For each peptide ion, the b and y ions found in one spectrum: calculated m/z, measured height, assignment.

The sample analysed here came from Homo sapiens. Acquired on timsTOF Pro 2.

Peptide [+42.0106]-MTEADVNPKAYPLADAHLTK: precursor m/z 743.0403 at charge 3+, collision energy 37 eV
(248.160,0.41) <y2>
(342.687,0.27) <y6^2+>
(361.245,0.64) <y3>
(378.206,0.34) <y7^2+>
(404.149,0.28) <b3>
(475.186,0.24) <b4>
(483.274,0.24) <y9^2+>
(498.303,0.13) <y4>
(564.806,0.27) <y10^2+>
(569.341,0.48) <y5>
(590.213,0.46) <b5>
(664.372,0.32) <y12^2+>
(684.367,0.22) <y6>
(689.281,0.48) <b6>
(712.898,1.00) <y13^2+>
(736.858,0.41) <b13^2+>
(755.405,0.24) <y7>
(769.920,0.49) <y14^2+>
(819.454,0.12) <y15^2+>
(868.489,0.15) <y8>
(876.968,0.28) <y16^2+>
(912.486,0.51) <y17^2+>
(965.541,0.92) <y9>
(977.007,0.28) <y18^2+>
(1027.531,0.33) <y19^2+>
(1041.004,0.40) <b19^2+>
(1099.509,0.27) <b10>
(1128.605,0.41) <y10>
(1199.642,0.22) <y11>
(1262.572,0.60) <b11>
(1424.790,0.13) <y13>

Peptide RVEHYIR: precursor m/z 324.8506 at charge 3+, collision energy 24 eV
(288.203,0.30) <y2>
(385.219,1.00) <b3>
(451.266,0.39) <y3>
(522.278,0.31) <b4>
(588.325,0.78) <y4>

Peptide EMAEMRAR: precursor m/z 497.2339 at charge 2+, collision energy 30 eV
(261.090,1.00) <b2>
(332.127,0.10) <b3>
(461.170,0.11) <b4>
(533.298,0.21) <y4>
(662.340,0.10) <y5>
(733.377,0.42) <y6>
(748.312,0.51) <b6>
(819.349,0.42) <b7>

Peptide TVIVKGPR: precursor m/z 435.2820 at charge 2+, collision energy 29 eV
(201.123,0.22) <b2>
(314.207,0.15) <b3>
(329.193,0.23) <y3>
(457.288,0.91) <y4>
(556.357,1.00) <y5>
(669.441,0.76) <y6>
(695.445,0.09) <b7>
(768.509,0.11) <y7>

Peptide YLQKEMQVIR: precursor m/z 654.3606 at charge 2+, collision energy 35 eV
(387.271,1.00) <y3>
(405.213,0.62) <b3>
(646.370,0.14) <y5>
(775.413,0.88) <y6>
(793.391,0.59) <b6>
(903.508,0.47) <y7>
(1144.651,0.40) <y9>

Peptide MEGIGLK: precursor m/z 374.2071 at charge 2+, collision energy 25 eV
(260.197,0.11) <y2>
(317.218,0.77) <y3>
(430.302,0.65) <y4>
(487.324,0.31) <y5>
(616.366,1.00) <y6>

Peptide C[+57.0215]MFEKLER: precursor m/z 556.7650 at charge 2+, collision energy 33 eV
(292.078,0.27) <b2>
(304.162,0.30) <y2>
(417.246,0.73) <y3>
(439.147,0.24) <b3>
(545.341,0.20) <y4>
(568.189,0.23) <b4>
(674.383,0.36) <y5>
(809.368,0.22) <b6>
(821.452,1.00) <y6>
(938.411,0.10) <b7>
(952.492,0.10) <y7>

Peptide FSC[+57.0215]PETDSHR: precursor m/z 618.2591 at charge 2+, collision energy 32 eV
(395.138,0.28) <b3>
(399.210,0.50) <y3>
(514.237,0.09) <y4>
(615.284,0.65) <y5>
(744.327,0.18) <y6>
(841.380,1.00) <y7>
(1088.443,0.19) <y9>

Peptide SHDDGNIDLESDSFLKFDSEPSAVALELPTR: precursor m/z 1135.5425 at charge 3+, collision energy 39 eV
(455.152,0.45) <b4>
(486.303,0.85) <y4>
(626.216,0.68) <b6>
(728.430,0.23) <y6>
(799.467,0.57) <y7>
(854.328,0.60) <b8>
(1018.448,0.26) <b18^2+>
(1126.485,0.40) <b20^2+>
(1153.658,0.96) <y11>
(1298.513,0.47) <b12>
(1369.732,0.21) <y13>
(1385.545,0.55) <b13>
(1590.765,1.00) <y29^2+>

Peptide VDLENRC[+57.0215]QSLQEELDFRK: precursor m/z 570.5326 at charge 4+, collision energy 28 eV
(225.645,0.85) <y3^2+>
(450.282,0.69) <y3>
(468.743,0.41) <y7^2+>
(532.772,0.58) <y8^2+>
(565.309,0.14) <y4>
(608.293,0.15) <b10^2+>
(632.830,0.52) <y10^2+>
(678.393,0.59) <y5>
(801.365,0.11) <b13^2+>
(807.436,1.00) <y6>
(936.479,0.65) <y7>
(976.468,0.39) <y15^2+>
(1015.463,0.45) <b8>
(1064.537,0.50) <y8>
(1177.621,0.47) <y9>

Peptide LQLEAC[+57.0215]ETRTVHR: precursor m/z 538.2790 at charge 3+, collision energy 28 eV
(312.178,0.58) <y2>
(385.225,0.83) <y6^2+>
(551.271,0.57) <b9^2+>
(565.280,0.54) <y9^2+>
(629.802,0.88) <y10^2+>
(686.344,1.00) <y11^2+>
(750.373,0.72) <y12^2+>
(769.443,0.75) <y6>
(844.387,0.15) <b7>

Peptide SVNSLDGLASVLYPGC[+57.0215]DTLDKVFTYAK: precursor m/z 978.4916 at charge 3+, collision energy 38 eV
(301.151,0.48) <b3>
(388.183,0.59) <b4>
(482.261,0.61) <y4>
(486.263,0.18) <y8^2+>
(501.267,0.18) <b5>
(616.294,0.91) <b6>
(629.329,0.58) <y5>
(673.315,0.12) <b7>
(759.369,0.55) <y13^2+>
(786.399,0.29) <b8>
(807.895,0.64) <y14^2+>
(857.436,0.16) <b9>
(889.427,0.60) <y15^2+>
(945.969,0.25) <y16^2+>
(995.503,0.35) <y17^2+>
(1039.019,0.74) <y18^2+>
(1043.537,0.16) <b11>
(1074.538,0.73) <y19^2+>
(1131.080,0.14) <y20^2+>
(1156.621,0.30) <b12>
(1159.590,0.92) <y21^2+>
(1185.651,0.34) <y10>
(1217.104,1.00) <y22^2+>
(1273.646,0.29) <y23^2+>
(1300.678,0.55) <y11>
(1317.162,0.39) <y24^2+>
(1319.684,0.52) <b13>
(1374.183,0.65) <y25^2+>

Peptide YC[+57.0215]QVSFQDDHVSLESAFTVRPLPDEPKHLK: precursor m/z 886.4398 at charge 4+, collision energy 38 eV
(324.101,1.00) <b2>
(397.256,0.35) <y3>
(452.160,0.33) <b3>
(551.228,0.35) <b4>
(640.754,0.33) <b10^2+>
(690.288,0.51) <b11^2+>
(918.012,0.17) <y16^2+>
(982.534,0.33) <y17^2+>
(1082.592,0.16) <y19^2+>
(1143.441,0.14) <b9>

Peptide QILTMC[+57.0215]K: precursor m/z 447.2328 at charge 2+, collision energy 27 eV
(242.150,0.09) <b2>
(307.143,1.00) <y2>
(355.234,0.25) <b3>
(438.184,0.52) <y3>
(539.232,0.99) <y4>
(587.322,0.21) <b5>
(652.316,0.86) <y5>
(747.353,0.59) <b6>
(765.400,0.10) <y6>